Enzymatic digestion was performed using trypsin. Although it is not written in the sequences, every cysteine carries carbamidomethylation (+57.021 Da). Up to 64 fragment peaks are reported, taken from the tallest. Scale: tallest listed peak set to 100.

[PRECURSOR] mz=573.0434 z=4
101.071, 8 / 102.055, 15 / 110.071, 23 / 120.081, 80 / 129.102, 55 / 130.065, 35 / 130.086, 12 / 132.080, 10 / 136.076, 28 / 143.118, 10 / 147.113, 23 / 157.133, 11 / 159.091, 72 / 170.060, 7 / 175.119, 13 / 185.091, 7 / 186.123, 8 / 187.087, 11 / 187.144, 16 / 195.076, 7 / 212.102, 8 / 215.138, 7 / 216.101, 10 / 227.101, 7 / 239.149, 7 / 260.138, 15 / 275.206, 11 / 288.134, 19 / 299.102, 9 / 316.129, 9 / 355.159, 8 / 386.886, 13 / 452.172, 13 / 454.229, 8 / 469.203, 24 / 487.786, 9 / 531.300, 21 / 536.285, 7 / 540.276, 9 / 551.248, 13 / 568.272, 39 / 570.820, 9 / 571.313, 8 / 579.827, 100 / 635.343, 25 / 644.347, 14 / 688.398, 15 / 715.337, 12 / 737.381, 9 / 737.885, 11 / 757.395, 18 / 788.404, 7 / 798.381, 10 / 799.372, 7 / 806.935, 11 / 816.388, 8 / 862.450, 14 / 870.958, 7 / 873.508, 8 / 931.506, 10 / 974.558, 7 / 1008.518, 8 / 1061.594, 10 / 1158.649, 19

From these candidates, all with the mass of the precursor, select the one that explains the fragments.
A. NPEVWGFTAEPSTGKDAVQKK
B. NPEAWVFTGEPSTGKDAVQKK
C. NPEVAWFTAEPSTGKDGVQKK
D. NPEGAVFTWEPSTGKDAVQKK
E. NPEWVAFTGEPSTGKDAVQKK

It's D: NPEGAVFTWEPSTGKDAVQKK. The b and y ion matches total 14 for A, 13 for B, 3 for C, 18 for D and 13 for E.

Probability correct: 99%
Fragment ions: 579.83: y11++, 120.08: immonium F, 159.09: immonium W, 129.10: y1-H2O, 568.27: b6, 635.34: y12-H2O++, 469.20: b5, 147.11: y1, 531.30: y10++, 288.13: internal-TW, 1158.65: y11, 102.06: immonium E, 688.40: y6, 260.14: internal-TW-CO, 644.35: y12++, 452.17: b5-NH3, 386.89: y11+++, 551.25: b6-NH3, 715.34: b7, 130.09: y1-NH3, 737.89: y13++ isotope, 275.21: y2, 1061.59: y10, 798.38: b8-H2O, 316.13: internal-WE, 540.28: a6, 737.38: y13++, 487.79: y9++, 570.82: y11-H2O++, 101.07: immonium Q, 873.51: y8, 816.39: b8, 212.10: b2, 454.23: internal-PEGAV, 355.16: internal-PEGA, 571.31: y11-NH3++, 186.12: internal-GK, 195.08: b2-NH3, 185.09: internal-PS, 974.56: y9, 227.10: internal-PE